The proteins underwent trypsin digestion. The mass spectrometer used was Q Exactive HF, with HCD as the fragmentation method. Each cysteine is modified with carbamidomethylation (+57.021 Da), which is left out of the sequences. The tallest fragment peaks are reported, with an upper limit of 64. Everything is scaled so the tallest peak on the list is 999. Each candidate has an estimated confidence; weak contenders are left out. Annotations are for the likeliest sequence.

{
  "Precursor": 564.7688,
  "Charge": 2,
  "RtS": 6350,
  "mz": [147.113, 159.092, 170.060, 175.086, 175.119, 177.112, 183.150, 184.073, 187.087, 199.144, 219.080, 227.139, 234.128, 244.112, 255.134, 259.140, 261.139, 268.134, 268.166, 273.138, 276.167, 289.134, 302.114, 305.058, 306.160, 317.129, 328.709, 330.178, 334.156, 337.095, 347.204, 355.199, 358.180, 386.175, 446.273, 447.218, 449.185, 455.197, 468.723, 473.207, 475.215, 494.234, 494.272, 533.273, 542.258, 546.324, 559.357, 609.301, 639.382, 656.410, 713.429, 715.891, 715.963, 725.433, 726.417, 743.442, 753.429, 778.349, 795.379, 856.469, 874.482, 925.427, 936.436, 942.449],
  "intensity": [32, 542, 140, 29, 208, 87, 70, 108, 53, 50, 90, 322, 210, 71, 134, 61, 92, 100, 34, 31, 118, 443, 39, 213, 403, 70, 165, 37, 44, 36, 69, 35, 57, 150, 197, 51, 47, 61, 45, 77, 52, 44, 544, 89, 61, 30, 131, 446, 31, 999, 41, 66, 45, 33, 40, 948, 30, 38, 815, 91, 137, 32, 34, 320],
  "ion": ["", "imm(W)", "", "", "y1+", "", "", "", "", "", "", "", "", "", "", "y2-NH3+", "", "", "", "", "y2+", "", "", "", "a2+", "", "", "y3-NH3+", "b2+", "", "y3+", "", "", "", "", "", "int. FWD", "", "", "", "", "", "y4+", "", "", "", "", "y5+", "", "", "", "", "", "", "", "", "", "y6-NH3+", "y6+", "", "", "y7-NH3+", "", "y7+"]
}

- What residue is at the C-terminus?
  R = arginine.

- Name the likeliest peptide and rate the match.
  WFWDFATR
Estimated probability: 99%